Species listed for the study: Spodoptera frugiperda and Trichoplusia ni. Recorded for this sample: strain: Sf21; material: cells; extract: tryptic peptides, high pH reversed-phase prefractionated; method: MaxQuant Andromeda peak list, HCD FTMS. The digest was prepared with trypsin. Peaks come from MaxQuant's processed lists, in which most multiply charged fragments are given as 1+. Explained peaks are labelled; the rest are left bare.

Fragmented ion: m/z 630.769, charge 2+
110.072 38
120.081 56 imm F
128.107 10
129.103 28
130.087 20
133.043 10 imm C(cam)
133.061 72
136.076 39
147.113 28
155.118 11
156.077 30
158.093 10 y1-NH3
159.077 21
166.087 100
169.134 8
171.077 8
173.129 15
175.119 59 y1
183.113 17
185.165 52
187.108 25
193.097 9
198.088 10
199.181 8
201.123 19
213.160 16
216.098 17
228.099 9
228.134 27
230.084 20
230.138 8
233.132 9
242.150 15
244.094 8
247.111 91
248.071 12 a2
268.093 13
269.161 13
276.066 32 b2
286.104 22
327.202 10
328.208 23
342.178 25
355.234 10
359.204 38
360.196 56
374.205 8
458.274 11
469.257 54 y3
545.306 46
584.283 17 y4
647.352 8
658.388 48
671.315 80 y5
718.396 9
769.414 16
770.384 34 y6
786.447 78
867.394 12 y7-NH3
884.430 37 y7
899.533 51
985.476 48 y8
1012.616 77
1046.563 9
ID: DC[Carbamidomethyl]TNVSDFFR - very strong
PTMs: carbamidomethylation on C2 | Elemental formula: C53H77N15O19S | Calculated mass: 1259.5241 Da | Explained intensity: 25% | Organism: Spodoptera frugiperda